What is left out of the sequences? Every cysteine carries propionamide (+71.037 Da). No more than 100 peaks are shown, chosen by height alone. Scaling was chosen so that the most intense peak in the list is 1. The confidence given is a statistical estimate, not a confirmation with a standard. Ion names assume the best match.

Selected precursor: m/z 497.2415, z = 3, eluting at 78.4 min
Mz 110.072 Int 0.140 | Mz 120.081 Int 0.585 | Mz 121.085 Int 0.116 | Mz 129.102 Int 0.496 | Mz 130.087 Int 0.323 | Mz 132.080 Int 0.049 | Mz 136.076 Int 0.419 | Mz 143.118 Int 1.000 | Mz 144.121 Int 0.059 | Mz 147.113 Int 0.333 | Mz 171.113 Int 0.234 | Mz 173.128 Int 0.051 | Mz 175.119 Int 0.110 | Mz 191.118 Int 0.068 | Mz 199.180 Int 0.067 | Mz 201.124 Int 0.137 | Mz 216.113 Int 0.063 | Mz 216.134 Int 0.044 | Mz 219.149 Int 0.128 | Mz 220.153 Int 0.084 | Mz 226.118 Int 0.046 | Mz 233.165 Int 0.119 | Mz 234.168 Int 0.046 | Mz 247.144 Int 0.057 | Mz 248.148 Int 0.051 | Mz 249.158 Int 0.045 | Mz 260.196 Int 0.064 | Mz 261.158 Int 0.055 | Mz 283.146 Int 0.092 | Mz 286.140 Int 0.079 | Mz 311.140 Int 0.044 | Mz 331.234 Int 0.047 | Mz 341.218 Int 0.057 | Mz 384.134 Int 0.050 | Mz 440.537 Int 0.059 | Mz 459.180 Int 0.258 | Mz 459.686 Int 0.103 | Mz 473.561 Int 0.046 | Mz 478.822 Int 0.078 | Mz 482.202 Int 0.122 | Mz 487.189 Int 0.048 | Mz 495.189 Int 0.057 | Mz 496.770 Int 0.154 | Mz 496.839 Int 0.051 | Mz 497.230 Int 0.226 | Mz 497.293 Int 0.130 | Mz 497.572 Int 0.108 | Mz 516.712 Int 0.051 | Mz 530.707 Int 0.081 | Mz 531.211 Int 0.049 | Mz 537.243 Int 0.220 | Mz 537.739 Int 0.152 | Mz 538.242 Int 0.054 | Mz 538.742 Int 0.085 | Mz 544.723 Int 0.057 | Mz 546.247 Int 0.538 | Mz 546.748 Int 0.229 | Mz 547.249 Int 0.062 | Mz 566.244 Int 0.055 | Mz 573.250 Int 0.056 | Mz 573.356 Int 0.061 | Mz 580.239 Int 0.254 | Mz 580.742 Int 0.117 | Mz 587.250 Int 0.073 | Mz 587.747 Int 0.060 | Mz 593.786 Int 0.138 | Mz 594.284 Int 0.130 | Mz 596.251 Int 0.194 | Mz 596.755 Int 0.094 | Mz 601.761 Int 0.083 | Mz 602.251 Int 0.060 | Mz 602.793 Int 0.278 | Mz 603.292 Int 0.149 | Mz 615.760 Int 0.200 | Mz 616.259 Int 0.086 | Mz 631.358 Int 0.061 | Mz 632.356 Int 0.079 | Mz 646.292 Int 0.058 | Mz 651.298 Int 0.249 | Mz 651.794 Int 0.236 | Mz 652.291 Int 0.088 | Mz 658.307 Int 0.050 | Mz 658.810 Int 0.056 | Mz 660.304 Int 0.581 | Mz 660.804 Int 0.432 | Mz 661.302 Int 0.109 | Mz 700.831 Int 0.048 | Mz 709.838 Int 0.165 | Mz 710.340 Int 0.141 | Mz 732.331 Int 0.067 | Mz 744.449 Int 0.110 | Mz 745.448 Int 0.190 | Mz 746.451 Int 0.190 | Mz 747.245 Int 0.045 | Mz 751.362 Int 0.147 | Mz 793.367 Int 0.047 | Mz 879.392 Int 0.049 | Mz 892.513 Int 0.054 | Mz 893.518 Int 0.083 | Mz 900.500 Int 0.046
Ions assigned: y1 147.113, y2 260.196, y3 331.234, y5 573.356, y9++ 546.247, y10++ 602.793, y11++ 660.304, y11+++ 440.537, y12++ 709.838, y12+++ 473.561, b2 171.113, b3 286.140, b8++ 459.180, b10++ 580.239, b11++ 615.760, y1-H2O 129.102, y1-NH3 130.087, y9-H2O++ 537.243, y10-H2O++ 593.786, y11-H2O++ 651.298, y12-H2O++ 700.831, a2 143.118, imm(H) 110.072, a2 13C 144.121, b8++ 13C 459.686, y9++ 13C 546.748, y9++ 13C2 547.249, b10++ 13C 580.742, y10-H2O++ 13C 594.284, y10++ 13C 603.292, b11++ 13C 616.259, y11-H2O++ 13C 651.794, y11-H2O++ 13C2 652.291, y11++ 13C 660.804, y11++ 13C2 661.302, y12++ 13C 710.340
Best hit: AVDIPHMDIEALK and a calcium ion in place of two protons (+37.947 Da), position not fixed by the fragments
Match confidence: probable
Competing matches: nothing close

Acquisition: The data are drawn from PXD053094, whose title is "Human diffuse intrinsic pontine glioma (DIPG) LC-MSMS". The specimen is from Homo sapiens. Whole-cell lysates of DIPG cells immunoprecipitated with anti-Flag affinity gel, eluates run on SDS-PAGE, Coomassie-stained bands excised, in-gel digested and analysed by LC-MS/MS on a Q Exactive HF; database search against human UniProt at 1% FDR. Experimental condition: material: anti-Flag immunoprecipitate from whole-cell lysate; extract: Flag affinity pull-down, SDS-PAGE gel bands. Enzyme: trypsin. Mass spectrometer: Q Exactive HF. Fragmentation method: HCD.